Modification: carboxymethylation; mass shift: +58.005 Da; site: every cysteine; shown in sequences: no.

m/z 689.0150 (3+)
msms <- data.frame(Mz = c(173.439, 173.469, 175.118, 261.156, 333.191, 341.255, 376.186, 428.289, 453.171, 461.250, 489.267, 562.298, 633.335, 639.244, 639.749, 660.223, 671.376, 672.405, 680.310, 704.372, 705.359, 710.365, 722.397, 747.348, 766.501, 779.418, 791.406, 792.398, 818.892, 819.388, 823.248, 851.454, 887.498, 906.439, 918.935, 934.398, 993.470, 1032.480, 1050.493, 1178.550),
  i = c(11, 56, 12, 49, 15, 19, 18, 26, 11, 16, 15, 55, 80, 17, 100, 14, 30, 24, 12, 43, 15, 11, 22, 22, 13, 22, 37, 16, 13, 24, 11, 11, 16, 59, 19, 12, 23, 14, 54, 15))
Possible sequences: {"KVLSPFSQQGSDSAATQASR": "99%"}
Formula: C86H141N27O32
Calculated mass: 2064.0236 Da
Bond coverage: 14 of 19
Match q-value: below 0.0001
Order not fixed by the main ion series: K1-L3, P5-F6, S7-Q8, A18-S19
Annotation:
mz,ion
175.118,y1 +R
333.191,y3 +AS
461.250,y4 +Q
562.298,y5 +T
633.335,y6 +A
704.372,y7 +A
791.406,y8 +S
906.439,y9 +D
993.470,y10 +S
1050.493,y11 +G
1178.550,y12 +Q
819.388,y16 2+
341.255,b3 +KVL
428.289,b4 +S
672.405,b6 +PF
887.498,b8 +SQ
1032.480,y11-H2O

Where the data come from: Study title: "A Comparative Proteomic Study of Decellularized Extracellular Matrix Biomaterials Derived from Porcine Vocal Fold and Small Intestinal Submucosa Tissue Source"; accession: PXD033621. The specimen is from Sus scrofa. Sample details: material: vocal fold; treatment: native (not decellularized). Digested with trypsin. The measurements were made on Orbitrap Fusion.